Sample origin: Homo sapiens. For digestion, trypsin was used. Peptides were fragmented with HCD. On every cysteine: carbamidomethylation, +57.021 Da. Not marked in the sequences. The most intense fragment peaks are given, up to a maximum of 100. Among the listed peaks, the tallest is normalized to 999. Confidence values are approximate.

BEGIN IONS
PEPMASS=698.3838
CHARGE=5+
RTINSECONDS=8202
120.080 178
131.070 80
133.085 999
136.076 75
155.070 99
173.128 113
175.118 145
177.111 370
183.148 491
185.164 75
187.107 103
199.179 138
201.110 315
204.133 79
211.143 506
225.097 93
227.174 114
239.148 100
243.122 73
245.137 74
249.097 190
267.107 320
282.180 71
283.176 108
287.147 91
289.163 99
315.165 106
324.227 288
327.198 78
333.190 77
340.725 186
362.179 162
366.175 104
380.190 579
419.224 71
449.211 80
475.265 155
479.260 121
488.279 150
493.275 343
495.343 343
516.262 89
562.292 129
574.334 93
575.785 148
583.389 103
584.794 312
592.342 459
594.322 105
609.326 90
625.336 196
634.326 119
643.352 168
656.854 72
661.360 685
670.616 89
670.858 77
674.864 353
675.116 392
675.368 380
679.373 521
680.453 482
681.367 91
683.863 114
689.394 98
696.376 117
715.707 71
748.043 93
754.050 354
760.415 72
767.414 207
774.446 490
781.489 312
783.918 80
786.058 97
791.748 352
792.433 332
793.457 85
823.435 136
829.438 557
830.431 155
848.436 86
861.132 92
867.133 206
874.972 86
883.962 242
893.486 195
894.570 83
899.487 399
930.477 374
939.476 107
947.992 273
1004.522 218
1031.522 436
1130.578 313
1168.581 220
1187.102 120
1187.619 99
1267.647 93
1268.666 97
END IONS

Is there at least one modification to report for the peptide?
Yes, the peptide is modified: deamidation on N12.

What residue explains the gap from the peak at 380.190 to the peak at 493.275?
Measured gap 113.085 versus residue mass 113.084: a match to leucine or isoleucine (L/I).

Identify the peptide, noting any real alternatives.
EHLLVSIPLLIN(+0.98)HLQAESIVVHTYAAHALER (confidence 98%)

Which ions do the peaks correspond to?
  175.118 y1+
  488.279 y4+
  625.336 y5+
  696.376 y6+
  767.414 y7+
  930.477 y8+
  1031.522 y9+
  516.262 y9++
  1168.581 y10+
  584.794 y10++
  1267.647 y11+
  634.326 y11++
  683.863 y12++
  783.918 y14++
  848.436 y15++
  883.962 y16++
  947.992 y17++
  1004.522 y18++
  715.707 y19+++
  1130.578 y20++
  754.050 y20+++
  1187.102 y21++
  791.748 y21+++
  829.438 y22+++
  867.133 y23+++
  899.487 y24+++
  267.107 b2+
  380.190 b3+
  493.275 b4+
  592.342 b5+
  679.373 b6+
  575.785 y10-H2O++
  674.864 y12-H2O++
  939.476 y17-NH3++
  249.097 b2-H2O+
  362.179 b3-H2O+
  475.265 b4-H2O+
  574.334 b5-H2O+
  661.360 b6-H2O+
  774.446 b7-H2O+
  183.148 int. IP-CO
  187.107 int. VS
  199.179 int. LL-CO
  211.143 int. IP
  227.174 int. LL
  324.227 int. IPL
  366.175 int. IN(+0.98)H
  479.260 int. LIN(+0.98)H
  689.394 int. PLLIN(+0.98)H
  136.076 immonium Y
  675.368 y12-H2O++ M+1